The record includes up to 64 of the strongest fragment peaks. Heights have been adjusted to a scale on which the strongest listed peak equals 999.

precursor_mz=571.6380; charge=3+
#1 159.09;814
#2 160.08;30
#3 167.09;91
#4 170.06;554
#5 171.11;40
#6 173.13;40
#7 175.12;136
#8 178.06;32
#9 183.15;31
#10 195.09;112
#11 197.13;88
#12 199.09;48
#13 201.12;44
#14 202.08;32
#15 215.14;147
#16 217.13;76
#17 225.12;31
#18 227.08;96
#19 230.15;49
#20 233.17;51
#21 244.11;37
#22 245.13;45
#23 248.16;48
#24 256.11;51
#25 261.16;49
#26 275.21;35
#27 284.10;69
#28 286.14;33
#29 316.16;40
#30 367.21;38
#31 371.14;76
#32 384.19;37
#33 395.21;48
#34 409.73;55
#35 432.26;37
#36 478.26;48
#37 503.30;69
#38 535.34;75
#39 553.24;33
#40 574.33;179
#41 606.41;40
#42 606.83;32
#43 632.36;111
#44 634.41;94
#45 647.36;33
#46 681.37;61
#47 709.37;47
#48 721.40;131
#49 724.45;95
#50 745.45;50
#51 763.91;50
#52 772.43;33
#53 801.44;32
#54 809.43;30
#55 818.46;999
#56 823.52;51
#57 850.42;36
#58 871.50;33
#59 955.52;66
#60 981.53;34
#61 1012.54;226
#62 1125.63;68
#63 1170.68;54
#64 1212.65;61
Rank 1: WGGSLSIGHPFAATGVR
Conf.: 0.99
Molecular formula: C78H117N23O21 | Calculated monoisotopic mass: 1711.8794 Da | Protein's organism: Bombyx mori
Peak labels: 818.46 (y8); 159.09 (W immonium); 1012.54 (y10); 574.33 (y6); 175.12 (y1); 721.40 (y7); 195.09 (GH internal); 167.09 (GH-CO internal); 217.13 (PF-CO internal); 503.30 (y5); 1125.63 (y11); 955.52 (y9); 1212.65 (y12); 409.73 (y8++); 763.91 (y16++); 395.21 (SIGH internal); 478.26 (y9++); 245.13 (PF internal); 201.12 (SL internal); 171.11 (IG internal); 173.13 (SL-CO internal); 244.11 (b2); 432.26 (y4); 606.83 (y12++); 202.08 (GGS internal); 801.44 (y8-NH3)

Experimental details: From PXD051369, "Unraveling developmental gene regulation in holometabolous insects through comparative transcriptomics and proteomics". The sample material stems from Bombyx mori. Proteins were cut into peptides with trypsin. Which instrument and fragmentation? Orbitrap Exploris 480 and HCD.